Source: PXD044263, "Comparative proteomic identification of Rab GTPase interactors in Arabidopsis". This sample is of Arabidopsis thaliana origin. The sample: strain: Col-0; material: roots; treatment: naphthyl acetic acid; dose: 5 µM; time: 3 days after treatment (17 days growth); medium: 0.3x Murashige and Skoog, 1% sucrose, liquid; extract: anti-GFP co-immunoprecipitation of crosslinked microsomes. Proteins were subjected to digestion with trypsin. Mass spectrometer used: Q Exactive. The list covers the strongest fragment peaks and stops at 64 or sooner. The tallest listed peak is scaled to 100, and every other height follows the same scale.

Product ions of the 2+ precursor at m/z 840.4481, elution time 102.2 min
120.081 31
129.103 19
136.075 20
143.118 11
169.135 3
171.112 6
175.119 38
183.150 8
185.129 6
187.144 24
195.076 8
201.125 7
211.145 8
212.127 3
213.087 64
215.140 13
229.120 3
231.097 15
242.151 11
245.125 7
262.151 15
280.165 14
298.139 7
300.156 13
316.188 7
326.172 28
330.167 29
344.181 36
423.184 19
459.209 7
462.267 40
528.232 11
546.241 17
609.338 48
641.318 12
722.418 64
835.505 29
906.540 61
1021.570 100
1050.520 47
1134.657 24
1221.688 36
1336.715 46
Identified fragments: {"y1 +R": 175.119, "y2 +S": 262.151, "y4 +SL": 462.267, "y5 +F": 609.338, "y6 +L": 722.418, "y7 +I": 835.505, "y8 +A": 906.540, "y9 +D": 1021.570, "y10 +I": 1134.657, "y11 +S": 1221.688, "y12 +D": 1336.715, "b2 +[Acetyl]-ST": 231.097, "b3 +L": 344.181, "b4 +D": 459.209, "b5 +S": 546.241, "y2-NH3": 245.125, "b2-H2O": 213.087, "b3-H2O": 326.172, "b5-H2O": 528.232, "b6-H2O": 641.318, "a3": 316.188, "internal AI": 185.129, "internal TL-CO": 187.144, "internal SI": 201.125, "internal TL": 215.140, "internal LD": 229.120, "internal IDA": 300.156, "internal TLD": 330.167, "imm F": 120.081}
Best match: [Acetyl]-STLDSIDAILFSLSR
Probability correct: 99%
Modified residues: acetylation on the N-terminus
Precursor mass error: +2.3 ppm
Backbone bonds with an ion: 12 of 14
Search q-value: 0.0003
Measured neutral mass: 1678.882 Da
Residues whose order the peaks leave open: S1-T2, S12-L13